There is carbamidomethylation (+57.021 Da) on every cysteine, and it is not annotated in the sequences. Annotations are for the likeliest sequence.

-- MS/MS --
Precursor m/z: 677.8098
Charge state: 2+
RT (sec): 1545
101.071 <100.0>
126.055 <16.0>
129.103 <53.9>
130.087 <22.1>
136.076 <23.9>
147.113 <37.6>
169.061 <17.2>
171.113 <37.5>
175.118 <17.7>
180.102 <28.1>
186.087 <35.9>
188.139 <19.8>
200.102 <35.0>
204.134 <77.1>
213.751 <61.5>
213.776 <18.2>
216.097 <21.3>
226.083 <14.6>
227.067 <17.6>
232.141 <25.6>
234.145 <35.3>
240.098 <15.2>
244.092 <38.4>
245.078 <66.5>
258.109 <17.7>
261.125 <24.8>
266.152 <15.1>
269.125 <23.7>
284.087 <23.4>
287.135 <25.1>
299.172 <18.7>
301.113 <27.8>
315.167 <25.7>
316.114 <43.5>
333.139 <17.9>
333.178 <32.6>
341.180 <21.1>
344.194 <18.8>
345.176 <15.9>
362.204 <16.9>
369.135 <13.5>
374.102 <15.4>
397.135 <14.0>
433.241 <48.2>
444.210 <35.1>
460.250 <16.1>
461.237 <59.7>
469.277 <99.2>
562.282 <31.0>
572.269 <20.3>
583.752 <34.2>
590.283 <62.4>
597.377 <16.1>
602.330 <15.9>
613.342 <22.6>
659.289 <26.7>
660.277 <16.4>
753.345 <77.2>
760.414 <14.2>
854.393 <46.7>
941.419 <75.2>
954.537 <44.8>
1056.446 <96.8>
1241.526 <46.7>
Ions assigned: y1 +K 147.113 | y2 +G 204.134 | y3 +E 333.178 | y4 +Q 461.237 | y5 +E 590.283 | y6 +Y 753.345 | y7 +T 854.393 | y8 +S 941.419 | y9 +D 1056.446 | y11 +GQ 1241.526 | b2 +IG 171.113 | b3 +Q 299.172 | y1-H2O 129.103 | y1-NH3 130.087 | y3-H2O 315.167 | y4-NH3 444.210 | y5-H2O 572.269 | y10-H2O++ 583.752 | int(GQD) 301.113 | immonium Q 101.071 | immonium Y 136.076
Proposed peptide: IGQDSTYEQEGK
Probability: 0.99
Modifications: none; Monoisotopic mass: 1353.6048 Da; Precursor error: +0.2 ppm; Matched intensity: 47%; Bond coverage: 11 of 11; Species: Mus musculus; Observed mass: 1353.605 Da

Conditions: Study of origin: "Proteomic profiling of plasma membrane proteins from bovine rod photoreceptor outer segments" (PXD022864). The study covers Bos taurus and Mus musculus. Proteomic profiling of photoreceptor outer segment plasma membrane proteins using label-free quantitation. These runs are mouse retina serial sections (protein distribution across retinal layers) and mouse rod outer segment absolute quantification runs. Recorded for this sample: material: retina serial section; section number: 6. The peptides come from proteins digested with trypsin. Spectra from Q Exactive HF, fragmentation method HCD.